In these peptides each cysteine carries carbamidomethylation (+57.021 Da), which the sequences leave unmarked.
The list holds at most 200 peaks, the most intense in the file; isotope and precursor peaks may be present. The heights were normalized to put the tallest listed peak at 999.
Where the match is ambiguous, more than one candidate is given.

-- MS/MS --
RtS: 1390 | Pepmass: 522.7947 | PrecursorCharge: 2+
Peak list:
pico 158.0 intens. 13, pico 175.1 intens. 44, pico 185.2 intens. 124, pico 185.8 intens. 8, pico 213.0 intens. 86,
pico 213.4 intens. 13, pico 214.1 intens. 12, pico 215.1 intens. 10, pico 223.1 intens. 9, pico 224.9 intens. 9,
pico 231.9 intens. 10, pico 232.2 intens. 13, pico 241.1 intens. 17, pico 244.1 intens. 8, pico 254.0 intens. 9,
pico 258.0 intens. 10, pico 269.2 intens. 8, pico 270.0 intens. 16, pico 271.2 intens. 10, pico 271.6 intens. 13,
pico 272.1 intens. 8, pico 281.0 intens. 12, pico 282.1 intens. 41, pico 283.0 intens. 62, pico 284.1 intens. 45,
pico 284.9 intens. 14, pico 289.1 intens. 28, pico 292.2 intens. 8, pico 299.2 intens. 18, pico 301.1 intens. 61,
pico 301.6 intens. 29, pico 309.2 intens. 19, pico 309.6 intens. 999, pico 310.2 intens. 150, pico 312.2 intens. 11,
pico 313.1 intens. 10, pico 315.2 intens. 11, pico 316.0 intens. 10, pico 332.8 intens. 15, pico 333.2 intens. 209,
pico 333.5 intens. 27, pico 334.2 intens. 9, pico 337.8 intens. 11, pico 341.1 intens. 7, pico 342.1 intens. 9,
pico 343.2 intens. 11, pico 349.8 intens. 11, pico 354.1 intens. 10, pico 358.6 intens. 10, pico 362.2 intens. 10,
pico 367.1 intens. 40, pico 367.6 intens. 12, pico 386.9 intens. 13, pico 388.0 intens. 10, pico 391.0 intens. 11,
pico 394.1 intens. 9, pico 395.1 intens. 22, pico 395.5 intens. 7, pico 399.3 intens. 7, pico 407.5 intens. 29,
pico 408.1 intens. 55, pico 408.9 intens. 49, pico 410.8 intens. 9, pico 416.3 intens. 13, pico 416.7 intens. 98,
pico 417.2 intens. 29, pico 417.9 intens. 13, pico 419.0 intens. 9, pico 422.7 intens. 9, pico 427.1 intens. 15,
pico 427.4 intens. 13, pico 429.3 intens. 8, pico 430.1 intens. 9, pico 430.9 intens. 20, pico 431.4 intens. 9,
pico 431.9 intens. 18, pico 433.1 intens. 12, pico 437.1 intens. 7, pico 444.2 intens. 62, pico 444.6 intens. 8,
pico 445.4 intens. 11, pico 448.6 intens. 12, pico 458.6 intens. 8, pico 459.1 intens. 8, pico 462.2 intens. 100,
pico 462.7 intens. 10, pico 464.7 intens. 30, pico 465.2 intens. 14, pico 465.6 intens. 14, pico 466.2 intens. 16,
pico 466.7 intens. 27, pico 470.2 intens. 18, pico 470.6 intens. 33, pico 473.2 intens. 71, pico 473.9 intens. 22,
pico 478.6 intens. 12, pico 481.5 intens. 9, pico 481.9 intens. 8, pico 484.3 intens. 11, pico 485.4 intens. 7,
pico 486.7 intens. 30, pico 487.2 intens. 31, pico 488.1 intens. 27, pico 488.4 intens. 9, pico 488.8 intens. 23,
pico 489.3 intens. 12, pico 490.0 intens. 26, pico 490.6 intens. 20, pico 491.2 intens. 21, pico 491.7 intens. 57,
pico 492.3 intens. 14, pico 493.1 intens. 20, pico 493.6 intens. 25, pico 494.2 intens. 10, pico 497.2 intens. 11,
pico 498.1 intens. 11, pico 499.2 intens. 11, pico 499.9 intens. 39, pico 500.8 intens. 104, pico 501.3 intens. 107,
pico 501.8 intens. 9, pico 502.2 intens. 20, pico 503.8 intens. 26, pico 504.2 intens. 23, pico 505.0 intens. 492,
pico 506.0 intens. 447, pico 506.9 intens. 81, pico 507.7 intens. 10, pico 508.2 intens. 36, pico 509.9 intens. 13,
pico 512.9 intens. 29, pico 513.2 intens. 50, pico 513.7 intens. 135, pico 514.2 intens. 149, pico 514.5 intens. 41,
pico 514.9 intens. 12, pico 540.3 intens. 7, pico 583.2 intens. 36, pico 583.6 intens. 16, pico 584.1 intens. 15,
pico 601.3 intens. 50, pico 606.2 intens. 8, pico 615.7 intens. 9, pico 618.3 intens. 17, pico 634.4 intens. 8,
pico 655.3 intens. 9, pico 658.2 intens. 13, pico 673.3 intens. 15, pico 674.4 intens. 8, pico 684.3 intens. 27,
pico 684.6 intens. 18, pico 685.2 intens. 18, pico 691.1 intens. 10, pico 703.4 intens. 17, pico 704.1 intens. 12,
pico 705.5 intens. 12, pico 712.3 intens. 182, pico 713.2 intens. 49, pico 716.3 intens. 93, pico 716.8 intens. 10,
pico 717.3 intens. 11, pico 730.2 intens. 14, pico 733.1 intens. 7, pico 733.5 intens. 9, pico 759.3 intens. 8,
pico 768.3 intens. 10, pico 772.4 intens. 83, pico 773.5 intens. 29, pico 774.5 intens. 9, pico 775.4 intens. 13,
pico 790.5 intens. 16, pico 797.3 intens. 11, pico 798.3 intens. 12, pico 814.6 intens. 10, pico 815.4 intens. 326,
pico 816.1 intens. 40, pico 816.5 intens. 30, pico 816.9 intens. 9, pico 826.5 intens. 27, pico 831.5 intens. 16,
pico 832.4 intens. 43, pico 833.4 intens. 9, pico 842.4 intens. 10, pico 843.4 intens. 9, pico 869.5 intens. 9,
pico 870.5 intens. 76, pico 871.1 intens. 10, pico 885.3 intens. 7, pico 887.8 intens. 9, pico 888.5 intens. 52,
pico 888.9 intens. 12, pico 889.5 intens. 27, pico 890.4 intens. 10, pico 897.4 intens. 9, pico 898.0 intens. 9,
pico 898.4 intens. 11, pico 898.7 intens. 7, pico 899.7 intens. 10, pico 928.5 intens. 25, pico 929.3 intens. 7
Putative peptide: VIVDRETGR
Confidence in the match: 99%
Modified residues: none
Formula: C43H77N15O15
Residues whose order the peaks leave open: V1-I2, V3-D4, T7-G8
Identified fragments: 309.6 is y5++; 815.4 is y7-NH3; 333.2 is y3; 712.3 is b6; 513.7 is prec-H2O++; 185.2 is a2; 462.2 is y4; 416.7 is y7++; 716.3 is y6-NH3; 213.0 is b2; 870.5 is b8; 444.2 is y4-H2O; 601.3 is y5-NH3; 713.2 is b6 isotope; 175.1 is y1; 832.4 is y7; 583.2 is b5; 928.5 is y8-NH3; 833.4 is y7 isotope

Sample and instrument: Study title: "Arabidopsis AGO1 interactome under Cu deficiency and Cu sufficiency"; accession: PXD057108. Taxonomy: Arabidopsis thaliana. The sample: strain: Col-0; material: seedlings; time: 12 days growth; extract: Strep-Tactin affinity purification of TST-AGO1 complexes. The sample was digested using trypsin. Mass spectrometer Orbitrap Fusion, fragmentation CID. Fragment m/z values are accurate only to about 0.5.